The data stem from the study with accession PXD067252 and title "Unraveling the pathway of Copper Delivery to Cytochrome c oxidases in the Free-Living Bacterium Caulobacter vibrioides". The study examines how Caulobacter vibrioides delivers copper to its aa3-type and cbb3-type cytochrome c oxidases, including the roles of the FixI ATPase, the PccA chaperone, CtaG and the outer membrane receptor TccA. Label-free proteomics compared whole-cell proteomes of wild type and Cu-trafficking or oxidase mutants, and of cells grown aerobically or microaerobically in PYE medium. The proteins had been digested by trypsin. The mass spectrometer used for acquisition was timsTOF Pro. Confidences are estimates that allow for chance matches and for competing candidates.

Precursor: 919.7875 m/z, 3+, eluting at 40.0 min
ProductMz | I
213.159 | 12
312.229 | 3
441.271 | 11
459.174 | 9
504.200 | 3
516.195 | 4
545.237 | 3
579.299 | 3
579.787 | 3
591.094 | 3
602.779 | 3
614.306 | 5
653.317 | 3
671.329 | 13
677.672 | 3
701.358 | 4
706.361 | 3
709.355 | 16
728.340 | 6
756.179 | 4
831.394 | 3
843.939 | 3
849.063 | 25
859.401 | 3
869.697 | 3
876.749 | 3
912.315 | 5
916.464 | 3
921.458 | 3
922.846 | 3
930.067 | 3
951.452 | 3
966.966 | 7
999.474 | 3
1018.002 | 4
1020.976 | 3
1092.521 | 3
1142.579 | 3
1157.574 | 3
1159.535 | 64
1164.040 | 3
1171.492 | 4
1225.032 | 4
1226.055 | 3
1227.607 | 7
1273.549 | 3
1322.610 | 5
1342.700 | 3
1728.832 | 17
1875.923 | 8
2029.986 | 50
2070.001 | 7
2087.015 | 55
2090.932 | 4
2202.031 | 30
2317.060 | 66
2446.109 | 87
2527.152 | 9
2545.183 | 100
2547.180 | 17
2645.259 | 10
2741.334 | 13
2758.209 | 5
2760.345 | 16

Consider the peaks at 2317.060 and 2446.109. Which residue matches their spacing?
Gap 129.049: glutamate (E), residue mass 129.043.

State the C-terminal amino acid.
It is lysine (K).

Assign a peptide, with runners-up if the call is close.
1. IVVEDDGPGFTSEALADFGKPYNSTK (high, 90%)

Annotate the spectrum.
ion	m/z
y_6+	709.355
y_11+	1227.607
y_11++	614.306
y_13++	706.361
y_16+	1728.832
y_17+	1875.923
y_18++	966.966
y_19+	2029.986
y_20+	2087.015
y_21+	2202.031
y_22+	2317.060
y_23+	2446.109
y_24+	2545.183
y_24+++	849.063
y_25++	1322.610
b_2+	213.159
b_3+	312.229
b_4+	441.271
b_6+	671.329
b_7+	728.340
y_20-NH3+	2070.001
y_21-H2O++	1092.521
y_24-H2O+	2527.152
b_6-H2O+	653.317
internal VEDD	459.174